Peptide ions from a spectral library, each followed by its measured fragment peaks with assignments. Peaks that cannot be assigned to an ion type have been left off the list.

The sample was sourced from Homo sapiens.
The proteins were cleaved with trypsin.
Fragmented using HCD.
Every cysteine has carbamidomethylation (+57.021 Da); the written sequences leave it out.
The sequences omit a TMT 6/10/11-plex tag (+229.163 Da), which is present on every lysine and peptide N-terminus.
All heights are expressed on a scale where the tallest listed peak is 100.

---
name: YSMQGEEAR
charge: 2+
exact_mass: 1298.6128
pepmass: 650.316
masses: [112.087, 136.076, 158.092, 175.119, 229.130, 230.170, 246.156, 365.240, 393.234, 480.268, 611.306, 641.305, 739.370, 796.387, 897.435, 907.396, 925.426, 1026.480, 1054.479]
heights: [18.6, 18.6, 32.4, 100.0, 6.7, 99.6, 39.8, 11.4, 11.7, 10.4, 17.0, 6.7, 11.6, 12.9, 9.4, 13.8, 23.4, 7.6, 14.9]
ion: ["Imm-R-NH3", "Imm-Y", "y1-NH3", "y1", "y2-NH3", "intact tag", "y2", "a1", "b1", "b2", "b3", "p-H2O^2", "b4", "b5", "a6", "y8", "b6", "a7", "b7"]
Match probability: 99%